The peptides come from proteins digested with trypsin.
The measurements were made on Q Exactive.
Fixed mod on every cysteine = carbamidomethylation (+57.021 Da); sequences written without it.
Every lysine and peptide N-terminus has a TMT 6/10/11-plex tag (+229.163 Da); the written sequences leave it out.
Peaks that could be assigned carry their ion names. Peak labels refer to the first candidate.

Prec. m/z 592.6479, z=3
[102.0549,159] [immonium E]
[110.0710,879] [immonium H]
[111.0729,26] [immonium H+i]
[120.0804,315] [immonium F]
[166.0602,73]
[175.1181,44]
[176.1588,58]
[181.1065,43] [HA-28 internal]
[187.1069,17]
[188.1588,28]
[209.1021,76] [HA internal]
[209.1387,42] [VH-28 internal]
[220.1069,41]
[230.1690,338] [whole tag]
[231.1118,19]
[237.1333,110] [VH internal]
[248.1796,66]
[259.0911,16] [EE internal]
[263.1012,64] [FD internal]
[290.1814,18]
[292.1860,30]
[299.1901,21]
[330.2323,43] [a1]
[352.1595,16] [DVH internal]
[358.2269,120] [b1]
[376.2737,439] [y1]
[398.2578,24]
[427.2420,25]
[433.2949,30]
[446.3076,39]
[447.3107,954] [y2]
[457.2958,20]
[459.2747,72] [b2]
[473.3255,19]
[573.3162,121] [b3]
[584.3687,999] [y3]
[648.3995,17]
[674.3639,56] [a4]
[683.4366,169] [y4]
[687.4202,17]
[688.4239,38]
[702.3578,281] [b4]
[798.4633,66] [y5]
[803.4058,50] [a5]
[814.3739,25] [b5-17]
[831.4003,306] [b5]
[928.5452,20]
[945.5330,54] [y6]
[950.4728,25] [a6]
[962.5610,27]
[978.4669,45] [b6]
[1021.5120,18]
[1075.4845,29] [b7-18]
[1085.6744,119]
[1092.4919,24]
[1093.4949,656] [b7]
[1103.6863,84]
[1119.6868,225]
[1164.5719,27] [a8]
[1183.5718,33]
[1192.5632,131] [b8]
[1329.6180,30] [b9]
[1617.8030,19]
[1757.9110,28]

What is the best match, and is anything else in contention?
{"QTNEEFDVHAK": "near certain"}

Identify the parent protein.
Glycerol-3-phosphate dehydrogenase (NEMVEDRAFT_v1g246617, A7SPN7), residues 231 to 241.

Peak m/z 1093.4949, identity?
m/z 1093.4949 = b7; the first 7 residues (QTNEEFD), charge 1+.

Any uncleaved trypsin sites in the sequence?
No site was missed.